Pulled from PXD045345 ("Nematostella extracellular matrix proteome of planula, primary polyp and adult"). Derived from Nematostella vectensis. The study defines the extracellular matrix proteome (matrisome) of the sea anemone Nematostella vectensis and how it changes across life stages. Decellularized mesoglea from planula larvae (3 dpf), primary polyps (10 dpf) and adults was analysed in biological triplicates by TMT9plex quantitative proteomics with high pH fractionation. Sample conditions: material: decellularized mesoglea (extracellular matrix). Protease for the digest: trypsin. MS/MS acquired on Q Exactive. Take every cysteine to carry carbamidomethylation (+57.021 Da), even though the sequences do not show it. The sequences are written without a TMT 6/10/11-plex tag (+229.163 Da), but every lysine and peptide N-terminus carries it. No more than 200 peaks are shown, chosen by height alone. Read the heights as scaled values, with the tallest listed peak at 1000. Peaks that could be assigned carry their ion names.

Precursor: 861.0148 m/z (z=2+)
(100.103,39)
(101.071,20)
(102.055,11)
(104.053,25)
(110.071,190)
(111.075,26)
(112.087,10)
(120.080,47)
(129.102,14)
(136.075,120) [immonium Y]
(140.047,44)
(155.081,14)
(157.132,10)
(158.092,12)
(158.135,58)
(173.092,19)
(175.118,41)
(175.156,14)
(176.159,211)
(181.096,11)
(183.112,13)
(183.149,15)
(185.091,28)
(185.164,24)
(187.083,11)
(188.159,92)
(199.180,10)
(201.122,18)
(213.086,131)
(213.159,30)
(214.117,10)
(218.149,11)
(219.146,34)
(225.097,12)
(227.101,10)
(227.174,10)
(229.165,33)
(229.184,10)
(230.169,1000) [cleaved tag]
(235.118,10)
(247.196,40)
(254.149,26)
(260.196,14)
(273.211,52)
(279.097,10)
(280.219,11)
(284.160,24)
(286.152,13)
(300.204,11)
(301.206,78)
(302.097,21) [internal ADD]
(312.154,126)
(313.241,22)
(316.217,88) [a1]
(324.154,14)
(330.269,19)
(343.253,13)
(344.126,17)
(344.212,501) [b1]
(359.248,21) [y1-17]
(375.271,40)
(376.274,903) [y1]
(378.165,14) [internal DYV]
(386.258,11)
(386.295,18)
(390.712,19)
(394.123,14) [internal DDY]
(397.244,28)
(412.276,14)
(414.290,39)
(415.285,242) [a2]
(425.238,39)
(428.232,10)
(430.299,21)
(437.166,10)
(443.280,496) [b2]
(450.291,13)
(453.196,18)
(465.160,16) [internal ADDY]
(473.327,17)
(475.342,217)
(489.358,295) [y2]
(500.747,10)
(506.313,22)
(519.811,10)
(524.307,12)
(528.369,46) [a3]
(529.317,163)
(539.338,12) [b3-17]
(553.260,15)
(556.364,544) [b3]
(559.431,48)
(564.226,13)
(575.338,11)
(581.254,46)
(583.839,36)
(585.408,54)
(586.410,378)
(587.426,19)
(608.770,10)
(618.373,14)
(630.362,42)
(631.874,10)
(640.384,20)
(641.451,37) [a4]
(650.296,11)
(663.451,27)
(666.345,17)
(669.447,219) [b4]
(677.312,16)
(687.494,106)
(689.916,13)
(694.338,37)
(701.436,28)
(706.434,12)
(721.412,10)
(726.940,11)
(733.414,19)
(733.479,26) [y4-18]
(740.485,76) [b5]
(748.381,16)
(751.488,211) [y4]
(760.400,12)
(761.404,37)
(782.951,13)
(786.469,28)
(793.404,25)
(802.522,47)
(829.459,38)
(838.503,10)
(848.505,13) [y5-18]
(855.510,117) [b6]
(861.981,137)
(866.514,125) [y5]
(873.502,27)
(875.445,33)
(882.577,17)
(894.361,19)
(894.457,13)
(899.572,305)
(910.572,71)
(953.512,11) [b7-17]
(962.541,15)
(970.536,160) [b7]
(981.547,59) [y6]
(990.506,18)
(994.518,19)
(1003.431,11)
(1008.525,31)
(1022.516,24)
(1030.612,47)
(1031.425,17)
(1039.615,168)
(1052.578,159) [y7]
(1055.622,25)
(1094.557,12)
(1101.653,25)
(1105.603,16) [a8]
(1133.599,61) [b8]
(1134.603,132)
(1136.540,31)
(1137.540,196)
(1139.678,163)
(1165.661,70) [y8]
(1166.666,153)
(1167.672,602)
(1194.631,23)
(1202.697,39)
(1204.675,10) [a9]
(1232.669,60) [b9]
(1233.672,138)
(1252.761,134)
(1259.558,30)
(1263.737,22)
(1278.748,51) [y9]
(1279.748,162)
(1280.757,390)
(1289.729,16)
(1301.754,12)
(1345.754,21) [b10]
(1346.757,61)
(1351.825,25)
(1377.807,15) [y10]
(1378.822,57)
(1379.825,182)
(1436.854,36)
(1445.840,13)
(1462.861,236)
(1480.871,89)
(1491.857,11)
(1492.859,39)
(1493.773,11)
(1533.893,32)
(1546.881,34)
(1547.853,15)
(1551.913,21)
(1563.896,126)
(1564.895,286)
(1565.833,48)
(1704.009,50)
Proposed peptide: NVLIADDYVLK
Reliability: 0.90
Alternative assignments: NVLLADDYVLK [0.10]
I/L variants: identical fragment masses.
PTMs: only the fixed ones | Monoisotopic mass: 1720.0177 Da | Error: -1.5 ppm | Explained intensity: 41% | Stretches of unproven order: none